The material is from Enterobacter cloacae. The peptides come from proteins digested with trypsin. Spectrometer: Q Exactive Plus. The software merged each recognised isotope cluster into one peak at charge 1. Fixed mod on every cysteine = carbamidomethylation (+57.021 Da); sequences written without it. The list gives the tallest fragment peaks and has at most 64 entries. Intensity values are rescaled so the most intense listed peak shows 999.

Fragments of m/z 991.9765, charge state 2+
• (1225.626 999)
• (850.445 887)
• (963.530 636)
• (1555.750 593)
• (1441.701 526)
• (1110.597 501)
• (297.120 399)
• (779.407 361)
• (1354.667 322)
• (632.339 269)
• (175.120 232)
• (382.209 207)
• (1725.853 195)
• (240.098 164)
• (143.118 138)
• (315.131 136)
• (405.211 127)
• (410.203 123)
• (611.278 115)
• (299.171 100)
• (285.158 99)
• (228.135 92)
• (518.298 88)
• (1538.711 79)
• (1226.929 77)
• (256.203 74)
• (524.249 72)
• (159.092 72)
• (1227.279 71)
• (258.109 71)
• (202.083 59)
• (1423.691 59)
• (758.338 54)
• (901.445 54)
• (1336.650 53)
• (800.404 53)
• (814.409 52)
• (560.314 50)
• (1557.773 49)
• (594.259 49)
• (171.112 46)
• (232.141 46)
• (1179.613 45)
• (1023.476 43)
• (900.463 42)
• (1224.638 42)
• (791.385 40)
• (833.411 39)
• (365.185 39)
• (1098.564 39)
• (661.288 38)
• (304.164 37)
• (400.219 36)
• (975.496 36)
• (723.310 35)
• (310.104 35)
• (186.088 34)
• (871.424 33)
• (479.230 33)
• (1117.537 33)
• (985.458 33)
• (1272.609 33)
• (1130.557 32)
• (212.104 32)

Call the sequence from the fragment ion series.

The 2+ precursor at m/z 991.9765 corresponds to a neutral mass of 1981.938 Da.

y series (read from the C-terminus; start 19.018, water plus a proton):
y1 175.120: +156.102 = R
y2 304.164: +129.044 = E
y3 405.211: +101.047 = T
y4 518.298: +113.087 = L/I
y5 632.339: +114.041 = N
y6 779.407: +147.068 = F
y7 850.445: +71.038 = A
y8 963.530: +113.085 = L/I
y9 1110.597: +147.067 = F
y10 1225.626: +115.029 = a mass that would fit D
y11 1354.667: +129.041 = E
y12 1441.701: +87.034 = S
y13 1555.750: +114.049 = N
y15 1725.853: +170.103 = a gap consistent with A + V, or G + L/I
MH+ minus the last y ion: 257.09 = a gap consistent with C(+57.02) + P, or E + Q

b ladder as read from the N-terminus, with a proton (1.007) as the base:
b2 258.109: +257.102 = a gap consistent with A + W, or C(+57.02) + P, or E + Q
b3 315.131: +57.022 = G
b(n) 758.338: +443.207 = an unresolved gap

Given the precursor mass, the b ion at 315.131 and the y ion at 1555.750 break bonds that are 113.07 apart: L/I

These steps get as far as <257.102>GLNSE<115.029>FLAFNLTER, leaving the gaps open. Any L could be I.

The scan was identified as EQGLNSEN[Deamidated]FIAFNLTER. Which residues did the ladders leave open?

The gap of 257.102 is EQ, calculated 257.101.
The gap of 115.029 is N[Deamidated], calculated 115.027.
Total: 1981.938 Da calculated, 1981.938 Da from the precursor.

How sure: almost certain, 99%
Assignments: 175.120 -> y1; 304.164 -> y2; 405.211 -> y3; 518.298 -> y4; 632.339 -> y5; 779.407 -> y6; 850.445 -> y7; 963.530 -> y8; 1110.597 -> y9; 1225.626 -> y10; 1354.667 -> y11; 1441.701 -> y12; 1555.750 -> y13; 1725.853 -> y15; 258.109 -> b2; 315.131 -> b3; 758.338 -> b7; 833.411 -> y7-17; 1336.650 -> y11-18; 1423.691 -> y12-18; 1538.711 -> y13-17; 240.098 -> b2-18; 297.120 -> b3-18; 410.203 -> b4-18; 524.249 -> b5-18; 611.278 -> b6-18; 143.118 -> internal GL-28; 171.112 -> internal GL; 186.088 -> internal QG; 202.083 -> internal NS; 228.135 -> internal LN; 285.158 -> internal GLN; 299.171 -> internal QGL